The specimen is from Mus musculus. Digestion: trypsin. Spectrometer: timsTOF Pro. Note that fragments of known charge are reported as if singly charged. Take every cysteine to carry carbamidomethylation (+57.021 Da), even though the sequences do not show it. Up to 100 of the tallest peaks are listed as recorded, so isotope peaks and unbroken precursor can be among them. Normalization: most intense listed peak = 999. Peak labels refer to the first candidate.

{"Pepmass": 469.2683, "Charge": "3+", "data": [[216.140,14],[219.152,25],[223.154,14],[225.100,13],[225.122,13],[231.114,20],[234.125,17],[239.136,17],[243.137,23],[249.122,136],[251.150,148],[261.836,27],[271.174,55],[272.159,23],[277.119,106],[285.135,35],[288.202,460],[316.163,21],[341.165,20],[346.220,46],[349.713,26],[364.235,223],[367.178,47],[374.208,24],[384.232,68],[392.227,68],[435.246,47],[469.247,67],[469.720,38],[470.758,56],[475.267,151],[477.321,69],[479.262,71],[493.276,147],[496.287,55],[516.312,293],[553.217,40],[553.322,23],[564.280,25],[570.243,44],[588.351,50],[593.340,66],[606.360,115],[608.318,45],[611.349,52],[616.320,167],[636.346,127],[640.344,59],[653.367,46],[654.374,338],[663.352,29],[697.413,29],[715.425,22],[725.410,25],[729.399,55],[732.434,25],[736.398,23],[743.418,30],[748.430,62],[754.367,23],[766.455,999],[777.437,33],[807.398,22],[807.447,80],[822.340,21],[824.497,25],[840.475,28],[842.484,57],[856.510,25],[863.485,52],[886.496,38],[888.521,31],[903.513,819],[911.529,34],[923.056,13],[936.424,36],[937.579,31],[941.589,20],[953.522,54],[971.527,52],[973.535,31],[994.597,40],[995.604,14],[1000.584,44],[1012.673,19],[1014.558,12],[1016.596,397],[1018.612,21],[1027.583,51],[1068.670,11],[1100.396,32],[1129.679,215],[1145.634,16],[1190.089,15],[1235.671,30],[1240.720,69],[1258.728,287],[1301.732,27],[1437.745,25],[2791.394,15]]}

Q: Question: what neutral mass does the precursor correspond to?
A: The neutral mass is 1404.783 Da, from (m/z − 1.00728) × 3.

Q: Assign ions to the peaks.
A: 288.20 = y(2), 516.31 = y(4), 653.37 = y(5), 766.46 = y(6), 903.51 = y(7), 1016.60 = y(8), 1129.68 = y(9), 1258.73 = y(10), 277.12 = b(2), 640.34 = b(5), 271.17 = y(2)-NH3, 636.35 = y(5)-NH3, 1240.72 = y(10)-H2O, 249.12 = a(2), 223.15 = int(LH-CO), 251.15 = int(LH), 364.24 = int(ILH), 479.26 = int(LHLD), 493.28 = int(EILH)

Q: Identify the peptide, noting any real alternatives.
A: FEILHLHLDLR (0.99)

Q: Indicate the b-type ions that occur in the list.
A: b2 and b5.

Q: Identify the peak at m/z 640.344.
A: The annotation at m/z 640.344 is b(5), which stands for the first 5 residues (FEILH), charge 1+.